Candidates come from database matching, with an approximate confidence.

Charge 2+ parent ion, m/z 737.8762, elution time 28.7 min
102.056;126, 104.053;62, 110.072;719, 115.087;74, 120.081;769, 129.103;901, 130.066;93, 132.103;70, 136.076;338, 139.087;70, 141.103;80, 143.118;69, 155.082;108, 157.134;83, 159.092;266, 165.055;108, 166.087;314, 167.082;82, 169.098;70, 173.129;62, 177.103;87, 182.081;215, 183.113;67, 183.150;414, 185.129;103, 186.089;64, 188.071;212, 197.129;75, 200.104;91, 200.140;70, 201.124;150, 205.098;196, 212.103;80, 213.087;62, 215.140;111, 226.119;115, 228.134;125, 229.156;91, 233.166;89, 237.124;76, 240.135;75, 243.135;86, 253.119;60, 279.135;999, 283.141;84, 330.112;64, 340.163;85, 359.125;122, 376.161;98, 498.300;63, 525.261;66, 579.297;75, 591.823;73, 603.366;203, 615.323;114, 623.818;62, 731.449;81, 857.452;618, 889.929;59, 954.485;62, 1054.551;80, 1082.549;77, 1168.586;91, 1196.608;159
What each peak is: {"y2": 279.135, "imm(F)": 120.081, "b7": 857.452, "imm(Y)": 136.076, "y1": 182.081, "b11": 1196.608, "imm(E)": 102.056, "internal PGA": 226.119, "a2": 215.140, "b2": 243.135, "internal PGAN": 340.163, "internal ANP": 283.141, "b10": 1082.549, "b4": 498.300}
Peptide: IEVRFPDPGANPY
Assignment confidence: probable, 90%
Lower-ranked matches: -
Modifications: none
Formula: C68H99N17O20
Mass error: +8.6 ppm
Intensity explained: 37%
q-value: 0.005
Source protein: Glutamine synthetase (glnA, A0A0K2G9R8)
Protein positions: 356-368
Taxon: Nitrospira moscoviensis
Peptide ends: one end was not made by the enzyme

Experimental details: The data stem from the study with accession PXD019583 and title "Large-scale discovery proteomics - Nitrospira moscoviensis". Species: Nitrospira moscoviensis. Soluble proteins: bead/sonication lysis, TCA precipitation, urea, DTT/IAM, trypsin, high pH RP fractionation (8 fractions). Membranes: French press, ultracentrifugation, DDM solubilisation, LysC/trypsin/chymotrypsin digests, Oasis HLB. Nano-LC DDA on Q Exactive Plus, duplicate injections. Experimental condition: strain: M-1; genome: NZ_CP011801.1; material: cells; medium: NOB mineral salts medium with nitrite; setting: membrane bioreactor, steady state; extract: membrane protein fraction (DDM solubilised). Digestion of the proteins employed chymotrypsin.